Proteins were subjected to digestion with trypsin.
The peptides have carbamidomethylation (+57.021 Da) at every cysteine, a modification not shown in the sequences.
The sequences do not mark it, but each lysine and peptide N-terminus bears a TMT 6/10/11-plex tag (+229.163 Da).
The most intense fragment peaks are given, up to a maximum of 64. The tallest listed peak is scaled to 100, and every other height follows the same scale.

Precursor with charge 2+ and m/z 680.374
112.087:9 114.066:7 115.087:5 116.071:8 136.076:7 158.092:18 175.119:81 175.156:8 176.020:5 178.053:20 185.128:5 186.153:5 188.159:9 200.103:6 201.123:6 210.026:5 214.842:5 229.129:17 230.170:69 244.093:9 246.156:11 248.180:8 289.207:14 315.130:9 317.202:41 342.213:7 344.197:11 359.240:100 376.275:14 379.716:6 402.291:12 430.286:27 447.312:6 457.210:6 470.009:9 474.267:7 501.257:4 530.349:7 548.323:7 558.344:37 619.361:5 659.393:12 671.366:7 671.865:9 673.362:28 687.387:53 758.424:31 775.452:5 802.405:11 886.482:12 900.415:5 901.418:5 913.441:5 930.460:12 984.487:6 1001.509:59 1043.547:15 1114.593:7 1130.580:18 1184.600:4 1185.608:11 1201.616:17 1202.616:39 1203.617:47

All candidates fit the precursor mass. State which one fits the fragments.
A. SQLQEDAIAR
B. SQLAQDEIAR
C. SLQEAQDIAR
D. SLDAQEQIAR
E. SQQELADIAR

Option: C; peptide: SLQEAQDIAR. In terms of matched b and y ions, the counts are 12 for A, 10 for B, 16 for C, 10 for D and 10 for E.

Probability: 99%
Ions assigned: 112.087 immonium R-NH3, 158.092 y(1)-NH3, 175.119 y(1), 185.128 internal-IA, 200.103 internal-AQ, 229.129 y(2)-NH3, 230.170 whole tag, 244.093 internal-QD, 246.156 y(2), 289.207 a(1), 315.130 internal-AQD, 317.202 b(1), 342.213 y(3)-NH3, 359.240 y(3), 402.291 a(2), 430.286 b(2), 474.267 y(4), 530.349 a(3), 558.344 b(3), 659.393 a(4), 671.366 p-H2O++, 671.865 p-NH3++, 673.362 y(6), 687.387 b(4), 758.424 b(5), 802.405 y(7), 886.482 b(6), 913.441 y(8)-NH3, 930.460 y(8), 984.487 b(7)-NH3, 1001.509 b(7), 1043.547 y(9), 1114.593 b(8)